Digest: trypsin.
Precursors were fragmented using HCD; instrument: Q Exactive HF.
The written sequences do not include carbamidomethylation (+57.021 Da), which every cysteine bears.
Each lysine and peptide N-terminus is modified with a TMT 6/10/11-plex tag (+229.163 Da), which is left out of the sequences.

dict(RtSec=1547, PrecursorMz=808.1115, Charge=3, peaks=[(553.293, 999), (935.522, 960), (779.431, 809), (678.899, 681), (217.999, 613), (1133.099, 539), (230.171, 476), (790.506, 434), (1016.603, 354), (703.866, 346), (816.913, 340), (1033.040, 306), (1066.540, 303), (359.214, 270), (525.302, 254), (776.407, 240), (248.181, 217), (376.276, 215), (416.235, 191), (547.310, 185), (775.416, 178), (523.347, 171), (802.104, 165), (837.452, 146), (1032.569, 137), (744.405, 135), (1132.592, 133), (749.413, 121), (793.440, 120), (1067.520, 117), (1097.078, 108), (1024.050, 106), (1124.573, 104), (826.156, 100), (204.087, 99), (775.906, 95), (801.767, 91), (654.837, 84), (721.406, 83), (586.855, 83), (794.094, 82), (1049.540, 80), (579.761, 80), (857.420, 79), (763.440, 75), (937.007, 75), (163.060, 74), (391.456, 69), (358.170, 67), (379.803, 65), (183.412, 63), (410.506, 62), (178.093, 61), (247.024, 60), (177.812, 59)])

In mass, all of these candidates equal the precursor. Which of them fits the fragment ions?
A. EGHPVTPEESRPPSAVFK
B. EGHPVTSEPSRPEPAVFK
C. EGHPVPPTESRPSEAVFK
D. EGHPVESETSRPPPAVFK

Pick B, EGHPVTSEPSRPEPAVFK. Totals of matched b and y ions: 9 for A, 16 for B, 9 for C and 11 for D.

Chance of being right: 99%
What each peak is: y1 at 376.276, y2 at 523.347, y5 at 790.506, y7 at 1016.603, y8 2+ at 586.855, y10 2+ at 678.899, y13 2+ at 837.452, y15 2+ at 935.522, y17 2+ at 1032.569, b1 at 359.214, b2 at 416.235, b3 at 553.293, b5 at 749.413, b8 at 1066.540, b11 2+ at 703.866, b13 2+ at 816.913, y17-NH3 2+ at 1024.050, a3 at 525.302, prec-H2O 3+ at 802.104, tag ion at 230.171